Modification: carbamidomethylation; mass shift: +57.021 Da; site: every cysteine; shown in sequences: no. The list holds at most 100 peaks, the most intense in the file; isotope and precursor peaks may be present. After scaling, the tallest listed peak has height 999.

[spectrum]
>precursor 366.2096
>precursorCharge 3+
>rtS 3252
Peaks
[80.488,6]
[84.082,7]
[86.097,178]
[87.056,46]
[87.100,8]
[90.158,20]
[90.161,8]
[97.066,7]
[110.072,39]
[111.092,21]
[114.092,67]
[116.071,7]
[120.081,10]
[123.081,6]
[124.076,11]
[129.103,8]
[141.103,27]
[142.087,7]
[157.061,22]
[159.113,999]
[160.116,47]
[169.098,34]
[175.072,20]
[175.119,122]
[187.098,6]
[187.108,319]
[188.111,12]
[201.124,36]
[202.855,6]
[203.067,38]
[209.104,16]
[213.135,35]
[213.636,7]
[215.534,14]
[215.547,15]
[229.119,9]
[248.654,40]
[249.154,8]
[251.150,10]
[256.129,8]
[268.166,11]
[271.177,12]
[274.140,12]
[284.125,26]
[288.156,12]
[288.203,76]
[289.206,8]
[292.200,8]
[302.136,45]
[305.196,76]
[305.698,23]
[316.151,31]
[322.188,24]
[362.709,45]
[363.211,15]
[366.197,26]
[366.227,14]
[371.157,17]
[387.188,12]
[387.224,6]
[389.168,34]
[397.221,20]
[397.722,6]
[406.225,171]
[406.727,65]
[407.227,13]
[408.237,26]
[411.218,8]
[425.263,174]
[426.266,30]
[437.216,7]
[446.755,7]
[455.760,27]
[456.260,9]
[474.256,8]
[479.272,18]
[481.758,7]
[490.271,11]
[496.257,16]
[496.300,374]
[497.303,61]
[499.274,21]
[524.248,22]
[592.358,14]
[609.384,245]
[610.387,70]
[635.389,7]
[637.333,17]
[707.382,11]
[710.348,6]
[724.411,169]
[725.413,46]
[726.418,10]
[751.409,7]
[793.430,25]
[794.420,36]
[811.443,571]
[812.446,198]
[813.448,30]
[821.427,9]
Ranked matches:
1. VSVSDIAHIR (confidence 0.99)
Elemental formula: C47H81N15O15 | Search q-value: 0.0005 | Residues whose order the peaks leave open: none
Ions assigned:
  86.097 imm. L/I
  87.100 imm. L/I iso1
  110.072 imm. H
  159.113 a2
  160.116 a2 iso1
  169.098 b2-H2O
  175.072 internal SD-CO
  175.119 y1
  187.108 b2
  188.111 b2 iso1
  201.124 internal DI-CO
  203.067 internal SD
  209.104 internal AH
  213.135 y3²⁺
  213.636 y3²⁺ iso1
  229.119 internal DI
  248.654 y4²⁺
  249.154 y4²⁺ iso1
  251.150 internal HI
  256.129 internal SVS-H2O
  268.166 b3-H2O
  271.177 y2-NH3
  274.140 internal SVS
  284.125 internal VSD-H2O
  288.203 y2
  289.206 y2 iso1
  302.136 internal VSD
  305.196 y5²⁺
  305.698 y5²⁺ iso1
  316.151 internal SDI
  322.188 internal IAH
  362.709 y6²⁺
  363.211 y6²⁺ iso1
  387.188 internal SDIA
  389.168 internal SVSD
  397.221 y7-H2O²⁺
  397.722 y7-H2O²⁺ iso1
  406.225 y7²⁺
  406.727 y7²⁺ iso1
  407.227 y7²⁺ iso2
  408.237 y3-NH3
  425.263 y3
  426.266 y3 iso1
  437.216 internal DIAH
  446.755 y8-H2O²⁺
  455.760 y8²⁺
  456.260 y8²⁺ iso1
  479.272 y4-NH3
  490.271 y9-H2O²⁺
  496.300 y4
  497.303 y4 iso1
  499.274 y9²⁺
  592.358 y5-NH3
  609.384 y5
  610.387 y5 iso1
  707.382 y6-NH3
  724.411 y6
  725.413 y6 iso1
  726.418 y6 iso2
  793.430 y7-H2O
  794.420 y7-NH3
  811.443 y7
  812.446 y7 iso1
  813.448 y7 iso2

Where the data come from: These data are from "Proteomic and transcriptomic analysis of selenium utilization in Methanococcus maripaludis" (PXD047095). The biological source of the sample is Methanococcus maripaludis. Protease for the digest: trypsin. Fragmentation by HCD; spectra measured on Q Exactive.